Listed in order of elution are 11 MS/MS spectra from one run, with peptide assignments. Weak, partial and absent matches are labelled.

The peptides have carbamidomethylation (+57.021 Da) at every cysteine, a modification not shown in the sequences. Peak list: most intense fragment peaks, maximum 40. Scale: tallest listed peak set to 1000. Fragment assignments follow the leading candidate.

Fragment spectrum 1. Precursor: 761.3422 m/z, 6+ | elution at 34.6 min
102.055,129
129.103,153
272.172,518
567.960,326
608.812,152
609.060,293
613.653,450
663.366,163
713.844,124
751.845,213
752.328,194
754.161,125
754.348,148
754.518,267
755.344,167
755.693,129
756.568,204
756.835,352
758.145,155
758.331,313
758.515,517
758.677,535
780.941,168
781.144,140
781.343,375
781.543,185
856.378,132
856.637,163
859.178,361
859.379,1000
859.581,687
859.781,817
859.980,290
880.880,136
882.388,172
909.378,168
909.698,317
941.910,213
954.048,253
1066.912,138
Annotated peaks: no ion series assigned
Peptide call: no confident match

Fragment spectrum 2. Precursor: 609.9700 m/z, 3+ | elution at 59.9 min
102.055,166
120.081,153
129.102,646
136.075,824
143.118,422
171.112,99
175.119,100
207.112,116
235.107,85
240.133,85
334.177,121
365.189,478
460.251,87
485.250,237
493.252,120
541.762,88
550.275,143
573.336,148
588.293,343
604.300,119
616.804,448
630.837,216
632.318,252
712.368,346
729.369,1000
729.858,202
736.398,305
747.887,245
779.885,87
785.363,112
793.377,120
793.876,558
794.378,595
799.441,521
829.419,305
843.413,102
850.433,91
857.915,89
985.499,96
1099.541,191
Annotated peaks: {"102.06": "imm. E", "120.08": "imm. F", "136.08": "imm. Y", "175.12": "y1", "365.19": "y5^2+", "485.25": "y3", "493.25": "b8^2+", "541.76": "b9-NH3^2+", "550.28": "b9^2+", "604.30": "parent-NH3^3+", "632.32": "y4", "729.37": "y5", "785.36": "y12-NH3^2+", "793.88": "y12^2+", "794.38": "y12^2+ isotope", "843.41": "y6", "857.92": "y13^2+", "985.50": "b8", "1099.54": "b9"}
Peptide call: LKVREDEN[Deamidated]NPFYFR
Probability correct: 95%
Modified residues: deamidation on N8; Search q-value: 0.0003

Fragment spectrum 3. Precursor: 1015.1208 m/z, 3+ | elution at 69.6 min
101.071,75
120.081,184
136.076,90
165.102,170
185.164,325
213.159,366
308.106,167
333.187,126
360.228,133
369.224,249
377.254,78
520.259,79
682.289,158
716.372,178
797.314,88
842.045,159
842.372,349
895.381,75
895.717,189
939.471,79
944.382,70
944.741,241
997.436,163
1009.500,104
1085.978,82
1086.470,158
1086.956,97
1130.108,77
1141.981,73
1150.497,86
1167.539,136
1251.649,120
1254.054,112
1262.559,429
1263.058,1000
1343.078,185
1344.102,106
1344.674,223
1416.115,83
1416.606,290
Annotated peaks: {"101.07": "imm. Q", "120.08": "imm. F", "185.16": "a2", "213.16": "b2", "333.19": "y3", "360.23": "b3", "520.26": "b4", "682.29": "y6", "797.31": "y7", "895.38": "y24^3+", "895.72": "y24^3+ isotope", "997.44": "y9", "1085.98": "y20^2+", "1150.50": "y11-NH3", "1167.54": "y11", "1254.05": "y23-NH3^2+", "1262.56": "y23^2+", "1263.06": "y23^2+ isotope", "1416.12": "y25^2+"}
Peptide call: LVFCPQQAEDDKCGDIGISIDHD[Dehydrated]DGTR
Probability correct: 20%
Alternatives: LVFCPQQAEDDKCGDIGISIDHDD[Dehydrated]GTR 20%
The doubt is over which residue is modified.

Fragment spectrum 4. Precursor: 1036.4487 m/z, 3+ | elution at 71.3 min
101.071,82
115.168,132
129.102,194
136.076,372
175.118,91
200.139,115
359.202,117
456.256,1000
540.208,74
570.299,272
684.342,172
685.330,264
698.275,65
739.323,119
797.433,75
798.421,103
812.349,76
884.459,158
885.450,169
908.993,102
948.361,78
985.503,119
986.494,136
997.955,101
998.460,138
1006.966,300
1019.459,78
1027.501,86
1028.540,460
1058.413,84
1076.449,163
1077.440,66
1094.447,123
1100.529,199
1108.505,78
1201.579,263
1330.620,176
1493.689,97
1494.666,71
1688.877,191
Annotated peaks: {"136.08": "imm. Y", "175.12": "y1", "359.20": "y3", "456.26": "y4", "540.21": "b5-H2O", "570.30": "y5", "684.34": "y6", "698.28": "b7-H2O", "797.43": "y7", "884.46": "y8", "985.50": "y9", "997.96": "y18-H2O^2+", "998.46": "y18-NH3^2+", "1006.97": "y18^2+", "1094.45": "b11", "1100.53": "y10", "1201.58": "y11", "1330.62": "y12", "1493.69": "y13"}
Peptide call: GSYSYGTSYGAPYGTTYETN[Deamidated]TSINNPPSR picked at isotope +1
Probability correct: 55%
Alternatives: GSYSYGTSYGAPYGTTYETNTSIN[Deamidated]NPPSR picked at isotope +1 35%

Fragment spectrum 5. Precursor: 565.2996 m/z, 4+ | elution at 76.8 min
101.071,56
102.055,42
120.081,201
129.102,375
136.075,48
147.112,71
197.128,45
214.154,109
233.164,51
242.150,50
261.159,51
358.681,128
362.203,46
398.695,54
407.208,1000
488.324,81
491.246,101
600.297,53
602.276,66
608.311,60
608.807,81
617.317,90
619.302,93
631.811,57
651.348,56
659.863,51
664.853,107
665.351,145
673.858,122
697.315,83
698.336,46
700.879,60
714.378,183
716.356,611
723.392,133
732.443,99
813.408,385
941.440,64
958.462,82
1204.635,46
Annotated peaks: {"101.07": "a1", "102.06": "imm. E", "120.08": "imm. F", "129.10": "y1-H2O", "147.11": "y1", "197.13": "internal VP", "214.15": "a2", "233.16": "internal FL-CO", "242.15": "b2", "261.16": "internal FL", "358.68": "y6^2+", "362.20": "y3", "398.70": "y7-NH3^2+", "407.21": "y7^2+", "488.32": "internal KFLV", "491.25": "y4", "600.30": "b5", "602.28": "y5-NH3", "608.31": "b10-H2O^2+", "608.81": "b10-NH3^2+", "617.32": "b10^2+", "619.30": "y5", "664.85": "b11-H2O^2+", "665.35": "b11-NH3^2+", "673.86": "b11^2+", "697.32": "b6-NH3", "716.36": "y6", "723.39": "b12^2+", "732.44": "internal PFKFLV", "813.41": "y7", "941.44": "b8-NH3", "958.46": "b8"}
Peptide call: QIKN[Deamidated]N[Deamidated]NPFKFLVPPQESQK
Probability correct: 80%
Alternatives: QIKN[Deamidated]NN[Deamidated]PFKFLVPPQESQK 5%; QIKNN[Deamidated]N[Deamidated]PFKFLVPPQESQK 5%
The doubt is over which residue is modified.

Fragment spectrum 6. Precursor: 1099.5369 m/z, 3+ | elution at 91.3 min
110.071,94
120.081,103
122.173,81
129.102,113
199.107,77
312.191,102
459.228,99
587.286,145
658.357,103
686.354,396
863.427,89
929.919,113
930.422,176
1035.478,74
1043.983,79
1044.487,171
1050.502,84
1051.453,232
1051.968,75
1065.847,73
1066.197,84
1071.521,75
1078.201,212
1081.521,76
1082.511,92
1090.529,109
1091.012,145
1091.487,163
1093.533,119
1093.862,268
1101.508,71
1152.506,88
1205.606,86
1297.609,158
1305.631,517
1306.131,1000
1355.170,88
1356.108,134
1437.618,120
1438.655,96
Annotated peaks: {"110.07": "imm. H", "129.10": "y1-H2O", "199.11": "b2", "312.19": "b3", "459.23": "b4", "587.29": "b5", "658.36": "a6", "686.35": "b6", "929.92": "y15^2+", "930.42": "y15^2+ isotope", "1035.48": "y17-NH3^2+", "1043.98": "y17^2+", "1044.49": "y17^2+ isotope", "1093.53": "parent-NH3^3+", "1093.86": "parent-NH3^3+ isotope", "1101.51": "y18^2+", "1305.63": "y22^2+", "1306.13": "y22^2+ isotope", "1355.17": "y23^2+", "1437.62": "y11"}
Peptide call: TPLM[Oxidation]QVPVLVDLN[Deamidated]GNHLWVNCEQHYSSK picked at isotope +1
Probability correct: 85%
Modified residues: oxidation on M4 and deamidation on N13

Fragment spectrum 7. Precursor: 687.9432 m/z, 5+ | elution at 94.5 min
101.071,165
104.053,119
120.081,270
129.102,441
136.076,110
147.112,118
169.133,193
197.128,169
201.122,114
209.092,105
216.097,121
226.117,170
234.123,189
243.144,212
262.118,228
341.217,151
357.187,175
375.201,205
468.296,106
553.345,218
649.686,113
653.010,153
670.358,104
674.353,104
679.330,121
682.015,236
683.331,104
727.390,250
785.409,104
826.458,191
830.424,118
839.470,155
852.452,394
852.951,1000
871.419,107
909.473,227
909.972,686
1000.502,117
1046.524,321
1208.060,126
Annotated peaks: {"101.07": "imm. Q", "104.05": "imm. M", "129.10": "y1-H2O", "136.08": "imm. Y", "147.11": "y1", "468.30": "b4", "727.39": "b6", "826.46": "b7"}
Peptide call: RTPLMQVPVLVDLN[Deamidated]GNHLWVNCEQHYSSK
Probability correct: 40%
Alternatives: RTPLMQVPVLVDLNGN[Deamidated]HLWVNCEQHYSSK 10%; RTPLMQVPVLVDLNGNHLWVN[Deamidated]CEQHYSSK 5%
The doubt is over which residue is modified.

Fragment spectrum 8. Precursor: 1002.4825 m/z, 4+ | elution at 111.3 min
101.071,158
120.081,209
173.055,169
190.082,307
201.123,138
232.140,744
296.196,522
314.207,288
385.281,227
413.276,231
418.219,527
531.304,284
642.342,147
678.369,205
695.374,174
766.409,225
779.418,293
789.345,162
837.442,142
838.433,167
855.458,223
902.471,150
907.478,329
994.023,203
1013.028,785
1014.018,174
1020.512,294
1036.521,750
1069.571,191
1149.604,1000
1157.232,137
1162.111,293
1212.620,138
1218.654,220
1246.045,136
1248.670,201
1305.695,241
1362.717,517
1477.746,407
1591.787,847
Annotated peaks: {"101.07": "a2", "120.08": "imm. F", "173.06": "y2-NH3", "190.08": "y2", "695.37": "b7", "766.41": "b8", "1212.62": "b12"}
Peptide call: AGQPIEVAPSYVFLACNQCSSYITGQVLHPN[Deamidated]GGTVVNG picked at isotope +1
Probability correct: 40%
Alternatives: AGQPIEVAPSYVFLACN[Deamidated]QCSSYITGQVLHPNGGTVVNG picked at isotope +1 5%; AGQPIEVAPSYVFLACN[Deamidated]QCSSYITGQVLHPN[Deamidated]GGTVVNG 5%
A deamidated peptide is hard to tell from a heavier isotope of the unmodified one.

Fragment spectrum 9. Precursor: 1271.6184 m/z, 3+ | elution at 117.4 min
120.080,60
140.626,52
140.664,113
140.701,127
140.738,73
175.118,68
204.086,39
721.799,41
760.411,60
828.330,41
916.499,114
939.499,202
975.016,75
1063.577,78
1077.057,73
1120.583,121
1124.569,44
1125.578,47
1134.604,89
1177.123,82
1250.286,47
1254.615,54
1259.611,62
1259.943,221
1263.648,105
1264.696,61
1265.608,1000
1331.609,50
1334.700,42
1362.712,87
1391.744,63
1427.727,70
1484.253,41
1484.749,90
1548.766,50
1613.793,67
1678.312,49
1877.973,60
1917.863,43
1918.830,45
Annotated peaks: no ion series assigned
Peptide call: no confident match

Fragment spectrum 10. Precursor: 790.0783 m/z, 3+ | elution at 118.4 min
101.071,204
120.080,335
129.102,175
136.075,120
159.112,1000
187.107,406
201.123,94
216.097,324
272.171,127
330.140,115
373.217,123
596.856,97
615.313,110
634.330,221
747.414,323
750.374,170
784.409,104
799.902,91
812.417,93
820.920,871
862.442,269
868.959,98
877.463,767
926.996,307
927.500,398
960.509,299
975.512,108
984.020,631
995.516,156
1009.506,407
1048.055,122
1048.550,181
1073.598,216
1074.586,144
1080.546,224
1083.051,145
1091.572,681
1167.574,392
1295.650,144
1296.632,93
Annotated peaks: no ion series assigned
Peptide call: no reliable match

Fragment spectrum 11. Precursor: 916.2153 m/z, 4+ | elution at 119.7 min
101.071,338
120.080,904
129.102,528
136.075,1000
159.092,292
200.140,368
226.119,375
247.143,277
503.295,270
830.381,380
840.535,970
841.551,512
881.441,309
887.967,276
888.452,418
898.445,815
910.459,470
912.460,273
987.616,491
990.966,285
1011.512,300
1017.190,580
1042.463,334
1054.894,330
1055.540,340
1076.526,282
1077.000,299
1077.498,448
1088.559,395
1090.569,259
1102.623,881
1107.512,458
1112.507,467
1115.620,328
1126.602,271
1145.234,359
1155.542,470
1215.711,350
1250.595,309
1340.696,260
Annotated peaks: {"101.07": "a1", "120.08": "imm. F", "129.10": "y1-H2O", "136.08": "imm. Y", "159.09": "imm. W", "830.38": "b8", "840.54": "y7", "987.62": "y8", "1042.46": "b10", "1102.62": "y9", "1115.62": "y21^2+", "1155.54": "b11", "1215.71": "y10"}
Peptide call: QNIGQN[Deamidated]SSPDIYNPQAGSITTATSLDFPALWLLK
Probability correct: 20%
Alternatives: QN[Deamidated]IGQNSSPDIYNPQAGSITTATSLDFPALWLLK 20%; Q[Deamidated]NIGQNSSPDIYNPQAGSITTATSLDFPALWLLK 10%; QNIGQ[Deamidated]NSSPDIYNPQAGSITTATSLDFPALWLLK 5%
The doubt is over which residue is modified.

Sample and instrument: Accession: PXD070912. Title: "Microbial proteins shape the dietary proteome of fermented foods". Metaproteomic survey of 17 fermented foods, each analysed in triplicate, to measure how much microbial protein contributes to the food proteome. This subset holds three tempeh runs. Experimental condition: material: tempeh; extract: SDS lysate, S-Trap tryptic peptides. Proteins were digested with trypsin. Which instrument and fragmentation? Orbitrap Exploris 480 and HCD.